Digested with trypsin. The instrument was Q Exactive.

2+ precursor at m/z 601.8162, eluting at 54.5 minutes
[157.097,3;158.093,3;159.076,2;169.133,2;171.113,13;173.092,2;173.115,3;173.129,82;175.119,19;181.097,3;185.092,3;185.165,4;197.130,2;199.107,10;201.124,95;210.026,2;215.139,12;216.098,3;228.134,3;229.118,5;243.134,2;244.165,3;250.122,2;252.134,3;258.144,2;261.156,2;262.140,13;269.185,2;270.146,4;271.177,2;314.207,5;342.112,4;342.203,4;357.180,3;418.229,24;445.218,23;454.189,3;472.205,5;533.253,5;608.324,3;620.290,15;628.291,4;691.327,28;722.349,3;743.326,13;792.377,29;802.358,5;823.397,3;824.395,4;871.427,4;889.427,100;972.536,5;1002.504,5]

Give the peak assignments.
157.097 -> int(GV); 159.076 -> int(AS); 171.113 -> int(PT-CO); 173.092 -> int(TA); 173.129 -> a2; 181.097 -> int(PT-H2O); 199.107 -> int(PT); 201.124 -> b2; 252.134 -> int(PTA-H2O); 262.140 -> y2; 270.146 -> int(PTA); 314.207 -> b3; 357.180 -> int(PTAS); 418.229 -> y4; 445.218 -> y9++; 472.205 -> int(PTASD); 533.253 -> y5; 620.290 -> y6; 691.327 -> y7; 792.377 -> y8; 889.427 -> y9; 1002.504 -> y10

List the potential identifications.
{"SIIPTASDGVDK": "99%"}